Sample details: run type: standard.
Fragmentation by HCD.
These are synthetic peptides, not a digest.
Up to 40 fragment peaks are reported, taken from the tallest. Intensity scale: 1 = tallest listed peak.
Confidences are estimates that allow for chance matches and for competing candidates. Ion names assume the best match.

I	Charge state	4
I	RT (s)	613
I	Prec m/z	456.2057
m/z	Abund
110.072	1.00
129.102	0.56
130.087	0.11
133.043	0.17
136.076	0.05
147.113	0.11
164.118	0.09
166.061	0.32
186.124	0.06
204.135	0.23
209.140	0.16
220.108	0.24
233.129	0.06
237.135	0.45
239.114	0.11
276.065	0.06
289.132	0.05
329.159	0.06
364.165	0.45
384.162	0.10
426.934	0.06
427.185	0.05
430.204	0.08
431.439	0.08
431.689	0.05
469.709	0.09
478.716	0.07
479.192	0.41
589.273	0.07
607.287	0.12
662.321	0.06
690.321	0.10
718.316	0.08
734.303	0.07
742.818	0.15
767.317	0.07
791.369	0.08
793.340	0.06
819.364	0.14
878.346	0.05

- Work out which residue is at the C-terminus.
  Lysine, symbol K.

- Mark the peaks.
  110.072 imm(H); 129.102 y1-H2O; 237.135 b2; 364.165 y3; 479.192 y4; 204.135 y2; 133.043 imm(C(cam)); 209.140 a2; 742.818 y12 2+; 607.287 y5; 130.087 y1-NH3; 239.114 internal HT; 147.113 y1; 384.162 y6 2+; 430.204 internal TGDR; 431.439 y14 4+; 767.317 y6; 589.273 y5-H2O; 734.303 y12-NH3 2+; 793.340 y13 2+; 329.159 internal GDR; 276.065 internal DC[Carbamidomethyl]; 186.124 y2-H2O; 289.132 internal C[Carbamidomethyl]K; 431.689 y14 4+ 13C; 878.346 y7-H2O; 136.076 imm(Y)

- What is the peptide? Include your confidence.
  VHTGDRPYEC[Carbamidomethyl]KDC[Carbamidomethyl]GK 0.99